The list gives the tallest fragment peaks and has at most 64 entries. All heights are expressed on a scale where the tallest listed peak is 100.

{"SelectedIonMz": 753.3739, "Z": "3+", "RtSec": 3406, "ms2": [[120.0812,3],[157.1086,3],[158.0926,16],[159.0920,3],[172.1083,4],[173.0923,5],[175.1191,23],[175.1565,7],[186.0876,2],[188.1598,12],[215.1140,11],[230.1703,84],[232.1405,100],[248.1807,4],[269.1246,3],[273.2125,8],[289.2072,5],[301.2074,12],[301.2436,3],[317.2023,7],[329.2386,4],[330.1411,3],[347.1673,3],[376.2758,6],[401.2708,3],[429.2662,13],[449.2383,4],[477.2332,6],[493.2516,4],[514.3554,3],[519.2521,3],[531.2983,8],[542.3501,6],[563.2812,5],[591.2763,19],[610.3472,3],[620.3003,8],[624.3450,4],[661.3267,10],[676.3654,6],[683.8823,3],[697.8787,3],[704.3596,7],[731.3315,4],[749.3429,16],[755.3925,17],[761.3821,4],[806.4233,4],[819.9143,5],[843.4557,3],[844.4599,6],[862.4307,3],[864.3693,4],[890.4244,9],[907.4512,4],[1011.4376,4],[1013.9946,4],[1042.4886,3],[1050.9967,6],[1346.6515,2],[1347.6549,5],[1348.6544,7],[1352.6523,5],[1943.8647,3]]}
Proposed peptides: {"[TMT6plex]-SC[Carbamidomethyl]NLGEK[TMT6plex]FDETTADGR": "confident"}
Modifications: a TMT 6/10/11-plex tag on the N-terminus, carbamidomethylation on C2 and a TMT 6/10/11-plex tag on K7; Molecular formula: C88[13C]8H154N24[15N]2O34S; Precursor mass error: -2.3 ppm; Cleavages seen: 14 of 15; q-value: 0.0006; From protein: Fatty acid-binding protein 5 (Fabp5, Q05816); Location: 66-81; Observed mass: 2257.100 Da; Cleavage: one end was not made by the enzyme; Residues the ladder does not order: T12-A13
Fragment assignments:
* 120.0812 = F immonium
* 157.1086 = y1-H2O
* 158.0926 = y1-NH3
* 173.0923 = TA internal
* 175.1191 = y1
* 215.1140 = y2-NH3
* 230.1703 = whole tag
* 232.1405 = y2
* 289.2072 = a1
* 317.2023 = b1
* 330.1411 = y3-NH3
* 347.1673 = y3
* 449.2383 = a2
* 477.2332 = b2
* 519.2521 = y5
* 563.2812 = a3
* 591.2763 = b3
* 620.3003 = y6
* 624.3450 = b7++
* 676.3654 = a4
* 697.8787 = b8++
* 704.3596 = b4
* 731.3315 = y7-H2O
* 749.3429 = y7
* 755.3925 = b9++
* 761.3821 = b5
* 819.9143 = b10++
* 862.4307 = a6
* 864.3693 = y8
* 890.4244 = b6
* 1011.4376 = y9
* 1013.9946 = b14++

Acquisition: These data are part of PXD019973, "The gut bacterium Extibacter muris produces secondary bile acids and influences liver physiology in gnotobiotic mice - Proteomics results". The sample comes from Mus musculus. Sample conditions: material: liver. Proteins were subjected to digestion with trypsin. Mass spectrometer: Q Exactive HF.